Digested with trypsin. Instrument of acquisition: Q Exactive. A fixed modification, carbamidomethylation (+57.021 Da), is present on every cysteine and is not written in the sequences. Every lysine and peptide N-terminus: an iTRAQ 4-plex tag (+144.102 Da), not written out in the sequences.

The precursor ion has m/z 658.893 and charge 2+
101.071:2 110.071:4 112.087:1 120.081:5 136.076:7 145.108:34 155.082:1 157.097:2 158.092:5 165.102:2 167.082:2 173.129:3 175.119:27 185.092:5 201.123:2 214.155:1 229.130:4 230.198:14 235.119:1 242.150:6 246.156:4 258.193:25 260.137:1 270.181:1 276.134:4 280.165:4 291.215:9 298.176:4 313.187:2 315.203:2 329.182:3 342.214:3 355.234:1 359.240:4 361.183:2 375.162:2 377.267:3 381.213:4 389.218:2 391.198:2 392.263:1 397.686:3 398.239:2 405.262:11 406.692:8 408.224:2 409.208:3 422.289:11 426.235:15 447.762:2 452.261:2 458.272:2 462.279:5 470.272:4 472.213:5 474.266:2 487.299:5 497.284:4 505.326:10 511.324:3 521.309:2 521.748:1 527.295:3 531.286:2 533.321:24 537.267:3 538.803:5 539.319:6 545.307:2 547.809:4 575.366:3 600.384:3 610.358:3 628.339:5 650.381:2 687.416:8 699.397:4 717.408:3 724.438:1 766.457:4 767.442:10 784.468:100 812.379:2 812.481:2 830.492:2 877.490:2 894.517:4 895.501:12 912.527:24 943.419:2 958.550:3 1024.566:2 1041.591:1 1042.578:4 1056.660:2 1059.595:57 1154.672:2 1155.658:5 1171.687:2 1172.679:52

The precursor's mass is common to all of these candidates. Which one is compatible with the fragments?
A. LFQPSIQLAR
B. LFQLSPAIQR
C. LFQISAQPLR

Answer: A (LFQPSIQLAR). In terms of matched b and y ions, the counts are 15 for A, 9 for B and 7 for C.

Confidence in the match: very strong, 99%
Annotation: 175.12 [y(1)], 246.16 [y(2)], 359.24 [y(3)], 487.30 [y(4)], 600.38 [y(5)], 687.42 [y(6)], 784.47 [y(7)], 912.53 [y(8)], 1059.60 [y(9)], 258.19 [b(1)], 405.26 [b(2)], 533.32 [b(3)], 717.41 [b(5)], 830.49 [b(6)], 958.55 [b(7)], 158.09 [y(1)-NH3], 229.13 [y(2)-NH3], 342.21 [y(3)-NH3], 470.27 [y(4)-NH3], 766.46 [y(7)-H2O], 767.44 [y(7)-NH3], 894.52 [y(8)-H2O], 895.50 [y(8)-NH3], 447.76 [y(8)-H2O++], 1041.59 [y(9)-H2O], 1042.58 [y(9)-NH3], 699.40 [b(5)-H2O], 812.48 [b(6)-H2O], 230.20 [a(1)], 377.27 [a(2)], 505.33 [a(3)], 650.38 [precursor-NH3++], 157.10 [int PS-CO], 167.08 [int PS-H2O], 173.13 [int SI-CO], 185.09 [int PS], 201.12 [int SI], 214.16 [int IQ-CO], 242.15 [int IQ], 276.13 [int FQ], 280.17 [int PSI-H2O], 298.18 [int PSI], 313.19 [int QLA], 329.18 [int SIQ], 355.23 [int IQL], 426.24 [int QPSI], 539.32 [int PSIQL], 610.36 [int PSIQLA], 101.07 [imm(Q)], 112.09 [imm(R-NH3)], 120.08 [imm(F)], 145.11 [intact tag]